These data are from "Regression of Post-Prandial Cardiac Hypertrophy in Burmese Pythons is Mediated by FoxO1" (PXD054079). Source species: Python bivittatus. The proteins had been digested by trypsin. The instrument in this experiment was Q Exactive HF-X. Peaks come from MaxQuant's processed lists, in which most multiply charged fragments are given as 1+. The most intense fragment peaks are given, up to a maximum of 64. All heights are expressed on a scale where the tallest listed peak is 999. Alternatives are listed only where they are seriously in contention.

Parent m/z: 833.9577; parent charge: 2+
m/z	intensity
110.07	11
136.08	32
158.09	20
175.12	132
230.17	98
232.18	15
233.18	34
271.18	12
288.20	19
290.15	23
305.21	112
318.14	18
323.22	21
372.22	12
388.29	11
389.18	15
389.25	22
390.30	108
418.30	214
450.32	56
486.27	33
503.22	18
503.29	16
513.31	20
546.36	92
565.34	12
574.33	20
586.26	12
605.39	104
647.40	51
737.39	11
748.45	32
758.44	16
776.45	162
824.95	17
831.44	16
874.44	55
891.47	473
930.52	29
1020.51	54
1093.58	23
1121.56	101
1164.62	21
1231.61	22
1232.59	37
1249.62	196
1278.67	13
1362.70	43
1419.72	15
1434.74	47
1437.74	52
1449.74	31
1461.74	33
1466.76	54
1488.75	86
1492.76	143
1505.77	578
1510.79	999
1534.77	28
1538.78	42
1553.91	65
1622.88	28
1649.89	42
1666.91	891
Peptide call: (+304.21)-IQTQ(+0.98)PGYANTLR, 0.99
Elemental formula: C67[13C]7H120N18[15N]2O23
Matched intensity: 53%
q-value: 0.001
Source protein: Solute carrier family 25 member 3 (SLC25A3, A0A9F2NG84)
Organism: Python bivittatus
Measured neutral mass: 1665.901 Da
Peak labels:
136.08,immonium Y
158.09,y1-17
175.12,y1
271.18,y2-17
288.20,y2
305.21,whole tag
318.14,int. PGY
372.22,y3-17
389.18,int. PGYA
389.25,y3
390.30,a1
418.30,b1
486.27,y4-17
503.22,int. PGYAN
503.29,y4
546.36,b2
574.33,y5
647.40,b3
737.39,y6
748.45,a4
758.44,b4-18
776.45,b4
824.95,precursor-18^2
874.44,y8-17
891.47,y8
930.52,b6
1020.51,y9
1093.58,b7
1121.56,y10
1164.62,b8
1231.61,y11-18
1232.59,y11-17
1249.62,y11
1278.67,b9
1666.91,precursor